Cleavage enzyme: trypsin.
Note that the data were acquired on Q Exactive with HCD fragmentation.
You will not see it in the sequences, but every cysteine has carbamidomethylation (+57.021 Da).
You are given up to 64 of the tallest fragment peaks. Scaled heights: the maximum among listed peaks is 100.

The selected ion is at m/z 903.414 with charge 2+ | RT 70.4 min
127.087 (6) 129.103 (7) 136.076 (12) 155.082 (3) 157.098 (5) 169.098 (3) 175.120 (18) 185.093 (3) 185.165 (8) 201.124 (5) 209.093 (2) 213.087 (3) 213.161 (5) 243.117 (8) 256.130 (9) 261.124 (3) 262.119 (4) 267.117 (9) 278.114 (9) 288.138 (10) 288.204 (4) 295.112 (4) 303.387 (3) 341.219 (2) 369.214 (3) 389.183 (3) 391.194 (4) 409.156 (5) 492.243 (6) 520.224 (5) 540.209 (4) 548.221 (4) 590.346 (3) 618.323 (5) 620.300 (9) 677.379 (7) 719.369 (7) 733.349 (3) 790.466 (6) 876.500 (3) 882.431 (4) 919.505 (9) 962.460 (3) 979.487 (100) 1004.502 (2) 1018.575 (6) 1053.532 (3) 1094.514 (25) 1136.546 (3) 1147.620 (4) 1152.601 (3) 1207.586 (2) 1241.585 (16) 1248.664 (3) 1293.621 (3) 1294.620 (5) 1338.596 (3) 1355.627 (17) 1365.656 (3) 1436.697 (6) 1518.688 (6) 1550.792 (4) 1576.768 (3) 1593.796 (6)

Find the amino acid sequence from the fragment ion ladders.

For the precursor at m/z 903.414 in charge state 2+, the neutral mass is 1804.813 Da.

y ladder from the C-terminus, baseline water + proton = 19.018:
y1 175.120: +156.102 = R
y3 391.194: +216.074 = possibly D + T, or E + S (order not shown)
y4 492.243: +101.049 = T
y5 620.300: +128.057 = Q
y6 719.369: +99.069 = V
y7 882.431: +163.062 = Y
y8 979.487: +97.056 = P
y9 1094.514: +115.027 = D
y10 1241.585: +147.071 = F
y11 1355.627: +114.042 = N
y12 1518.688: +163.061 = Y
Last y ion to MH+: 287.13 = possibly M + R, or T + W (order not shown)

Reading from the N-terminal end, the b series starts at a proton (1.007):
b(n) 157.098: +156.091 = possibly R, or G + V (order not shown)
b(n) 288.138: +131.040 = M

Putting the steps together: [156.091]MYNFDPYVQT[216.074]R. This is not a full sequence.

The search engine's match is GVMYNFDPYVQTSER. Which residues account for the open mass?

156.091 = GV (calculated 156.090)
216.074 = SE (calculated 216.075)
Its calculated mass is 1804.809 Da, and the precursor gives 1804.813.

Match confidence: 0.99
Annotated peaks:
175.12 y1
391.19 y3
492.24 y4
620.30 y5
719.37 y6
882.43 y7
979.49 y8
1094.51 y9
1241.59 y10
1355.63 y11
1518.69 y12
157.10 b2
288.14 b3
962.46 y8-NH3
1338.60 y11-NH3
548.22 b5-NH3
129.10 a2
185.09 int DP-CO
213.09 int DP
261.12 int PY
262.12 int NF
267.12 int MY-CO
278.11 int YN
295.11 int MY
409.16 int MYN
540.21 int YNFD
136.08 immonium Y